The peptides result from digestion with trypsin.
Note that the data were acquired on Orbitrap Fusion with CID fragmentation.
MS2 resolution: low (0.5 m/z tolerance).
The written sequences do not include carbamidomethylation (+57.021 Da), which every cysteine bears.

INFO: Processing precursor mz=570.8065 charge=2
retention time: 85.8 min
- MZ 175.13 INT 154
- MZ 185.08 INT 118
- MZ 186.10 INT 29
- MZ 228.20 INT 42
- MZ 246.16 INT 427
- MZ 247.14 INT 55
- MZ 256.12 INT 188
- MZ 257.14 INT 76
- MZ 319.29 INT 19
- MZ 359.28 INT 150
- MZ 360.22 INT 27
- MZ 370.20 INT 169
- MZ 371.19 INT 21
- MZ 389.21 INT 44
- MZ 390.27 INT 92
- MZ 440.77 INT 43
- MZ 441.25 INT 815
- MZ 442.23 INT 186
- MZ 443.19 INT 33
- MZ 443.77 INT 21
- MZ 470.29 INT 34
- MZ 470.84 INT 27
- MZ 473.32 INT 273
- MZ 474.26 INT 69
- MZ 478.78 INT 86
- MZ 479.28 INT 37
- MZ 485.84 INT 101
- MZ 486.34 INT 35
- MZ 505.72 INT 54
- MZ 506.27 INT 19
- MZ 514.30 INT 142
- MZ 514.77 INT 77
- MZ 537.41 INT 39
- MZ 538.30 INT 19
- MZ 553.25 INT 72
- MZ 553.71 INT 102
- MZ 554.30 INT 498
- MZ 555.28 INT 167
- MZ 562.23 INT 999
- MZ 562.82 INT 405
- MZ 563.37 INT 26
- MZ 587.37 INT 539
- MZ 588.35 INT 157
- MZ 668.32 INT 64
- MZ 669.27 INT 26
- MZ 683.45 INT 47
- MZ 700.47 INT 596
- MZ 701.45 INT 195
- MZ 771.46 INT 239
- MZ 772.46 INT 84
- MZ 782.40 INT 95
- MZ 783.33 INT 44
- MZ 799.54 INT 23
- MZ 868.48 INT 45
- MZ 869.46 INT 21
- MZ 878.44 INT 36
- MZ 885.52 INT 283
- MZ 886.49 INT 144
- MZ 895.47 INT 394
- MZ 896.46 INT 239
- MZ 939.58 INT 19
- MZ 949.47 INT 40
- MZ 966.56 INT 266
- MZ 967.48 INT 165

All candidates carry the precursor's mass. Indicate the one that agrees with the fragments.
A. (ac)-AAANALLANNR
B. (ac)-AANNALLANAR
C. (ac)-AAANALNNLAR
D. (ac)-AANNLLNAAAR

Answer: C
Count of matched b and y ions: 15 for A, 8 for B, 20 for C and 7 for D.

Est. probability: 99%
Identified fragments: 175.13 y1, 246.16 y2, 359.28 y3, 473.32 y4, 587.37 y5, 700.47 y6, 771.46 y7, 885.52 y8, 478.78 y9^2, 514.30 y10^2, 185.08 b2, 256.12 b3, 370.20 b4, 441.25 b5, 554.30 b6, 668.32 b7, 782.40 b8, 895.47 b9, 966.56 b10, 683.45 y6-17, 868.48 y8-17, 939.58 y9-17, 537.41 b6-17, 878.44 b9-17, 949.47 b10-17, 562.23 precursor-18^2, 360.22 y3 iso1, 371.19 b4 iso1, 442.23 b5 iso1, 474.26 y4 iso1, 555.28 b6 iso1, 588.35 y5 iso1, 669.27 b7 iso1, 701.45 y6 iso1, 772.46 y7 iso1, 783.33 b8 iso1, 869.46 y8-17 iso1, 886.49 y8 iso1, 896.46 b9 iso1, 967.48 b10 iso1